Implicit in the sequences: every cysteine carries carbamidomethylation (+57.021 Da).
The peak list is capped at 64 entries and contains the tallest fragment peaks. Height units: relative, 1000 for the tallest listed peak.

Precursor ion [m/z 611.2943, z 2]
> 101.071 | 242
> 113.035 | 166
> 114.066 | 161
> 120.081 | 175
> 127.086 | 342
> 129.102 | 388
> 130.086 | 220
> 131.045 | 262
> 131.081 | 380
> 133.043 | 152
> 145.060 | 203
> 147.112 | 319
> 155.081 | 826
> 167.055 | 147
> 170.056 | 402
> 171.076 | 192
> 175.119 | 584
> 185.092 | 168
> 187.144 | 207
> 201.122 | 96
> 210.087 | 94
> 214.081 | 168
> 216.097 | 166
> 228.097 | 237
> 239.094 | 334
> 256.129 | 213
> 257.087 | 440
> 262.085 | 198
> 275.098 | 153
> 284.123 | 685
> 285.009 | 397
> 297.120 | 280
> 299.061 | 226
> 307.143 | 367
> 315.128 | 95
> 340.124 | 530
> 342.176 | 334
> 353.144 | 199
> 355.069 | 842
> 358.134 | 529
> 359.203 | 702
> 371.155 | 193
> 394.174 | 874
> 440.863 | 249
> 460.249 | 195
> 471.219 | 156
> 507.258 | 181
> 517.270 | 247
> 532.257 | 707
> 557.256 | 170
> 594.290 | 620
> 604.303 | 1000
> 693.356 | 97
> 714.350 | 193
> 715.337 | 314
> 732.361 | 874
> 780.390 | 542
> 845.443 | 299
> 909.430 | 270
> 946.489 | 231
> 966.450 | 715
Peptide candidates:
1. ASPGESVSISCK (prob. 99%)
Modified residues: only the fixed ones
Error: +2.7 ppm
Bond coverage: 10 of 11
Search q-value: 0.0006
Measured neutral mass: 1220.574 Da
Peptide ends: one end was not made by the enzyme
Stretches of unproven order: A1-S2
Fragment ions:
> 101.071 | 242 <?>
> 113.035 | 166 <?>
> 114.066 | 161 <?>
> 120.081 | 175 <?>
> 127.086 | 342 <?>
> 129.102 | 388 <y1-H2O>
> 130.086 | 220 <y1-NH3>
> 131.045 | 262 <?>
> 131.081 | 380 <a2>
> 133.043 | 152 <imm C(cam)>
> 145.060 | 203 <?>
> 147.112 | 319 <y1>
> 155.081 | 826 <?>
> 167.055 | 147 <?>
> 170.056 | 402 <?>
> 171.076 | 192 <?>
> 175.119 | 584 <?>
> 185.092 | 168 <?>
> 187.144 | 207 <?>
> 201.122 | 96 <?>
> 210.087 | 94 <?>
> 214.081 | 168 <?>
> 216.097 | 166 <?>
> 228.097 | 237 <?>
> 239.094 | 334 <?>
> 256.129 | 213 <b3>
> 257.087 | 440 <?>
> 262.085 | 198 <?>
> 275.098 | 153 <?>
> 284.123 | 685 <internal PGE>
> 285.009 | 397 <?>
> 297.120 | 280 <?>
> 299.061 | 226 <?>
> 307.143 | 367 <y2>
> 315.128 | 95 <?>
> 340.124 | 530 <?>
> 342.176 | 334 <?>
> 353.144 | 199 <?>
> 355.069 | 842 <?>
> 358.134 | 529 <?>
> 359.203 | 702 <?>
> 371.155 | 193 <internal SPGE>
> 394.174 | 874 <y3>
> 440.863 | 249 <?>
> 460.249 | 195 <?>
> 471.219 | 156 <?>
> 507.258 | 181 <y4>
> 517.270 | 247 <?>
> 532.257 | 707 <y10(2+)>
> 557.256 | 170 <internal PGESVS>
> 594.290 | 620 <y5>
> 604.303 | 1000 <?>
> 693.356 | 97 <y6>
> 714.350 | 193 <?>
> 715.337 | 314 <?>
> 732.361 | 874 <?>
> 780.390 | 542 <y7>
> 845.443 | 299 <?>
> 909.430 | 270 <y8>
> 946.489 | 231 <?>
> 966.450 | 715 <y9>

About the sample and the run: organism=Rattus norvegicus. Sample details: method: nanoLC-MS/MS, data-dependent acquisition, label-free. Cleaved with trypsin.